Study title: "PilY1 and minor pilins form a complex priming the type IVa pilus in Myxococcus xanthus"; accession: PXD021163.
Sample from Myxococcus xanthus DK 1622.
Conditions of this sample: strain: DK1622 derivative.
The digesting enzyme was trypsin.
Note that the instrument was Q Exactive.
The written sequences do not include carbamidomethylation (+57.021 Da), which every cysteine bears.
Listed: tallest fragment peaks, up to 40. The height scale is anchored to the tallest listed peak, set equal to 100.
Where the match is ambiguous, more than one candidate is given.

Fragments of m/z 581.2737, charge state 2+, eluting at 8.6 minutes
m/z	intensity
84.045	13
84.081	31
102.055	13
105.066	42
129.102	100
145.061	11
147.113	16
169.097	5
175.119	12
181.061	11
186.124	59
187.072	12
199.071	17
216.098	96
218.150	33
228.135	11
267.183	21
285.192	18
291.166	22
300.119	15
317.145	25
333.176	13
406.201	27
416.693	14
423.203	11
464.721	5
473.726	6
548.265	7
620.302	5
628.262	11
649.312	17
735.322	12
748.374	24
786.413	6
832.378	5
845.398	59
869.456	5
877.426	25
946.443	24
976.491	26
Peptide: SQTPSDNVDAK [99%]
Chemical formula: C46H76N14O21 | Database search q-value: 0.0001 | Precursor neutral mass: 1160.533 Da | Order not shown by the fragments: S1-Q2, P4-V8
Explained peaks:
147.113: y1
218.150: y2
333.176: y3
845.398: y8
423.203: y8^2
946.443: y9
473.726: y9^2
216.098: b2
317.145: b3
129.102: y1-H2O
464.721: y9-H2O^2
199.071: b2-NH3
300.119: b3-NH3
84.045: immonium Q-NH3
84.081: immonium K-NH3
Probably co-isolated: GKVEVTAADGSK, charge 2, m/z 581.31; its peaks: b2 186.124, b3 285.192, y3 291.166, y6 548.265, y7 649.312, y9 877.426, y10 976.491